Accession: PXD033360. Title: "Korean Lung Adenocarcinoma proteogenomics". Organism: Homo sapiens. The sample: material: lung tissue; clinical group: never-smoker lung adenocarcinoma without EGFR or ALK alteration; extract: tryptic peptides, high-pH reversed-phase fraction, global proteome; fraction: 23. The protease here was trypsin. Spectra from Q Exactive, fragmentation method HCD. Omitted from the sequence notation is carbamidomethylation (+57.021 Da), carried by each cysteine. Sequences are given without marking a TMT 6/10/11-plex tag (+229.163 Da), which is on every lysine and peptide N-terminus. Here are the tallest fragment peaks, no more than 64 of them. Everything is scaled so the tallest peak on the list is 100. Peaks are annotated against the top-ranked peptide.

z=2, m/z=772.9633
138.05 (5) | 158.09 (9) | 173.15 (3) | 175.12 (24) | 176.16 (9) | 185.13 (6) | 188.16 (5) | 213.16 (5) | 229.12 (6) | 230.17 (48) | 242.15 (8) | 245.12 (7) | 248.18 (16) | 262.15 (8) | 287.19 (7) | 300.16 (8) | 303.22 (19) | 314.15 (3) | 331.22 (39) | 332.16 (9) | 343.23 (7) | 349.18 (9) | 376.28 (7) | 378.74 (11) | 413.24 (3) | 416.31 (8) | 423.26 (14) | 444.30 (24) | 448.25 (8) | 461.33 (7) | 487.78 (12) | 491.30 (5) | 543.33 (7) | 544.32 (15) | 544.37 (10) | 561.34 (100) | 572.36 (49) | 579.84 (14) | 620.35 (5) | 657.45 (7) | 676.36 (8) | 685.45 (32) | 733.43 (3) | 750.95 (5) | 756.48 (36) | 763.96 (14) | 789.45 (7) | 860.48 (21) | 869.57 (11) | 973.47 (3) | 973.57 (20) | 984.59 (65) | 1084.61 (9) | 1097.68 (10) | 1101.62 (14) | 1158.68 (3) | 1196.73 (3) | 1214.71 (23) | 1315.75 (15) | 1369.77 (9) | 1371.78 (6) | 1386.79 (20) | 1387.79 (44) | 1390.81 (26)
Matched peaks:
m/z 175.12: y1
m/z 262.15: y2
m/z 349.18: y3
m/z 448.25: y4
m/z 561.34: y5
m/z 676.36: y6
m/z 789.45: y7
m/z 860.48: y8
m/z 973.57: y9
m/z 1101.62: y10
m/z 1214.71: y11
m/z 331.22: b1
m/z 444.30: b2
m/z 572.36: b3
m/z 685.45: b4
m/z 756.48: b5
m/z 869.57: b6
m/z 984.59: b7
m/z 1097.68: b8
m/z 1196.73: b9
m/z 158.09: y1-NH3
m/z 245.12: y2-NH3
m/z 332.16: y3-NH3
m/z 543.33: y5-H2O
m/z 1084.61: y10-NH3
m/z 303.22: a1
m/z 416.31: a2
m/z 544.37: a3
m/z 657.45: a4
m/z 763.96: prec-H2O 2+
m/z 185.13: LA internal
m/z 213.16: LV internal
m/z 229.12: LD internal
m/z 242.15: LQ internal
m/z 300.16: ALD internal
m/z 413.24: LALD internal
m/z 230.17: whole tag
Proposed peptide: TLQLALDLVSSR - 99%
Molecular formula: C65[13C]4H122N17[15N]O21 | Precursor error: -1.0 ppm | Backbone bonds with an ion: 11 of 11 | Precursor neutral mass: 1543.912 Da